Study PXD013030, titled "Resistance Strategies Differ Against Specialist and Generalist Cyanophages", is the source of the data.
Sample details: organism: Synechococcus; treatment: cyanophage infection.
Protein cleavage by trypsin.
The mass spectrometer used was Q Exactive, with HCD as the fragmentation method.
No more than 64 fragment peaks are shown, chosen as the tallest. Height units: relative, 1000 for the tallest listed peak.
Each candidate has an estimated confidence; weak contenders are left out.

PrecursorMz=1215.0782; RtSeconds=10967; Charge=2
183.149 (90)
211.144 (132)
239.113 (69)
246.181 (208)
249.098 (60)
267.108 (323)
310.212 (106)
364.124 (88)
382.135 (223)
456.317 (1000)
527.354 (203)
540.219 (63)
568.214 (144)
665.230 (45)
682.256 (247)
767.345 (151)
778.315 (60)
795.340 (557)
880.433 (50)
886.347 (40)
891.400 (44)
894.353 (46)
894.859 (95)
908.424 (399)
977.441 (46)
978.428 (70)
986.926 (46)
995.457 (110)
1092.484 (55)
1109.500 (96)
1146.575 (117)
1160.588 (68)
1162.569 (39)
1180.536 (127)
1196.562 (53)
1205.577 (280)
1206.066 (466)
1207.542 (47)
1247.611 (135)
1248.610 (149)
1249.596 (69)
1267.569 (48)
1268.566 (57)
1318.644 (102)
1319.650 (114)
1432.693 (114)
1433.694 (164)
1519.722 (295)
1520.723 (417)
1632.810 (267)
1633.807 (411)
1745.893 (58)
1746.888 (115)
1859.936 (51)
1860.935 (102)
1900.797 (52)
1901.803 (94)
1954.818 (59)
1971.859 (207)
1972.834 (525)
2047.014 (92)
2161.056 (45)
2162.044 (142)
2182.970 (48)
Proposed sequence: HEDWNILSNASCTTNCLAPIVK (very strong)
Molecular formula: C104H165N29O34S2
Calculated monoisotopic mass: 2428.1515 Da
Error: -4.0 ppm
Backbone bonds with an ion: 13 of 21
Neutral mass: 2428.142 Da
Order not fixed by the main ion series: H1-E2, C12-L17, P19-I20, V21-K22
Matched peaks:
  183.149 int PI-CO
  211.144 int PI
  239.113 a2
  246.181 y2
  249.098 b2-H2O
  267.108 b2
  310.212 int PIV
  364.124 b3-H2O
  382.135 b3
  456.317 y4
  527.354 y5
  540.219 a4
  568.214 b4
  665.230 b5-NH3
  682.256 b5
  767.345 a6
  778.315 b6-NH3
  795.340 b6
  880.433 a7
  891.400 b7-NH3
  908.424 b7
  977.441 b8-H2O
  978.428 b8-NH3
  995.457 b8
  1092.484 b20++
  1109.500 b9
  1180.536 b10
  1206.066 prec-H2O++
  1267.569 b11
  1268.566 b11 isotope